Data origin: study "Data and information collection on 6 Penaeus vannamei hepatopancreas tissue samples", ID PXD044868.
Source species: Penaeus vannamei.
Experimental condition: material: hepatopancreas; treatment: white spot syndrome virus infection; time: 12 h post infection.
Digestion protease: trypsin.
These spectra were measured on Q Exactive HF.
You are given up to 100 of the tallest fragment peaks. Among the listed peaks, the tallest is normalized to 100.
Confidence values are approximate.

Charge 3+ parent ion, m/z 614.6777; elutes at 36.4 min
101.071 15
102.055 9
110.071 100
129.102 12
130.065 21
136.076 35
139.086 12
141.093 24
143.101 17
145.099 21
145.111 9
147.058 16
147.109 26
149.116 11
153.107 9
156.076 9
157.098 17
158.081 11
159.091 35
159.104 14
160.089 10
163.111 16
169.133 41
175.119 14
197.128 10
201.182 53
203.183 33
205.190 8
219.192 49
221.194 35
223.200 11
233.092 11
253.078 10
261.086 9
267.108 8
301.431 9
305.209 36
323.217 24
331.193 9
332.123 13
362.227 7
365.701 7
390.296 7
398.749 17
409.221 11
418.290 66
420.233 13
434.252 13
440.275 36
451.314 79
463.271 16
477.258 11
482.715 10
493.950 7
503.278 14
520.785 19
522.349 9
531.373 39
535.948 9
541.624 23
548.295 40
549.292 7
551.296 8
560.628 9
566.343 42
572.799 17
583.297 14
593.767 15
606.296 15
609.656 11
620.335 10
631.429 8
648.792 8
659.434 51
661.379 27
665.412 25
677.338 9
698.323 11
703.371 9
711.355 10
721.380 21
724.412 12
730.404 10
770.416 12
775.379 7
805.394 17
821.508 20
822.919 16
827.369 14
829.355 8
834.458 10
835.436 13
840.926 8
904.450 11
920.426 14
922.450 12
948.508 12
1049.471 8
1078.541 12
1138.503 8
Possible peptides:
1) [iTRAQ8plex]-GDALC[Propionamide]SVGVVDK[iTRAQ8plex] (confidence 90%)
Modified residues: an iTRAQ 8-plex tag on the N-terminus, propionamide on C5 and an iTRAQ 8-plex tag on K12
Chemical formula: C65[13C]14H136N20[15N]2O25S
Calculated monoisotopic mass: 1841.0178 Da
Error: -3.5 ppm
Explained intensity: 18%
Backbone bonds with an ion: 11 of 11
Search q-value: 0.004
Stretches of unproven order: none
Matched peaks:
451.314	y1
566.343	y2
665.412	y3
821.508	y5
362.227	b1
477.258	b2
548.295	b3
661.379	b4
835.436	b5
922.450	b6
1078.541	b8
904.450	b6-H2O
305.209	intact tag